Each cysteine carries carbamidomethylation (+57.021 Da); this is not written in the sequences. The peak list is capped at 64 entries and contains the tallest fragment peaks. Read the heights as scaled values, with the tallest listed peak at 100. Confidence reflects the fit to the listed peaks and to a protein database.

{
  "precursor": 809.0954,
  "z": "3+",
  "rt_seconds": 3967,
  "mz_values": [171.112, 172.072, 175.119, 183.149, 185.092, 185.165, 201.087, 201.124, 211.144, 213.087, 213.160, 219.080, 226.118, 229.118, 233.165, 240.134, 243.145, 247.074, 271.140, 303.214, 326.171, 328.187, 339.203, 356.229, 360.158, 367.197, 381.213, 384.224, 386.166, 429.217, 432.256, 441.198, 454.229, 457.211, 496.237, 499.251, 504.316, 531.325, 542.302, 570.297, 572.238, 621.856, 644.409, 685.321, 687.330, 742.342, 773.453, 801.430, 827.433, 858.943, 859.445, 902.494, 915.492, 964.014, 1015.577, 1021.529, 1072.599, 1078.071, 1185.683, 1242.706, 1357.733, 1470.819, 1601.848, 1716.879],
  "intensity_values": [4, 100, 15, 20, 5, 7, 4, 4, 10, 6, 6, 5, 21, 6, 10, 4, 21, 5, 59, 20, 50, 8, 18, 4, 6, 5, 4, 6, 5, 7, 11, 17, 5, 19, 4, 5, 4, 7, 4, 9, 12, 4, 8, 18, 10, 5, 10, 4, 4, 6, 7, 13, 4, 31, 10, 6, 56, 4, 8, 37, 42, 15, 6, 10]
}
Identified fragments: 172.072 (b2) | 271.140 (b3) | 1072.599 (y9) | 326.171 (internal LDP) | 1357.733 (y12) | 1242.706 (y11) | 964.014 (y17(2+)) | 243.145 (a3) | 303.214 (y2) | 183.149 (internal PI-CO) | 457.211 (internal PIDM) | 685.321 (internal PIDMID) | 441.198 (internal DPID) | 1470.819 (y13) | 175.119 (y1) | 902.494 (y7) | 432.256 (y3) | 1716.879 (y15) | 773.453 (y6) | 1015.577 (y8) | 211.144 (internal PI) | 570.297 (internal PIDMI) | 328.187 (internal VLD) | 644.409 (y5) | 1185.683 (y10) | 859.445 (y15(2+) isotope) | 531.325 (y4) | 185.165 (internal VL-CO) | 1601.848 (y14) | 1021.529 (y18(2+)) | 229.118 (internal LD) | 384.224 (b4) | 213.160 (internal VL) | 858.943 (y15(2+)) | 213.087 (internal DP) | 360.158 (internal IDM) | 247.074 (internal DM) | 367.197 (b4-NH3) | 219.080 (internal DM-CO) | 185.092 (internal DP-CO) | 499.251 (b5) | 201.124 (internal LD-CO) | 915.492 (y16(2+)) | 1078.071 (y19(2+)) | 356.229 (a4) | 621.856 (y11(2+)) | 171.112 (internal GI) | 801.430 (y14(2+))
Leading candidate: GNVLDPIDMIDGIGLEELVEKR
ID confidence: secure
Matched intensity: 86%; Bonds covered: 20 of 21; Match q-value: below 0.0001; Taxon: Aliivibrio salmonicida

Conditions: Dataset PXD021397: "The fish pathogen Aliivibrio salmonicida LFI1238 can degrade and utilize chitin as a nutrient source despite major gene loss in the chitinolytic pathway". The sample was obtained from Aliivibrio salmonicida LFI1238. Sample conditions: strain: LFI1238; medium: minimal medium with 1% beta-chitin as sole carbon source; time: mid-exponential phase. Peptides were generated by digestion with trypsin. Instrument used: Q Exactive. Fragmentation used: HCD.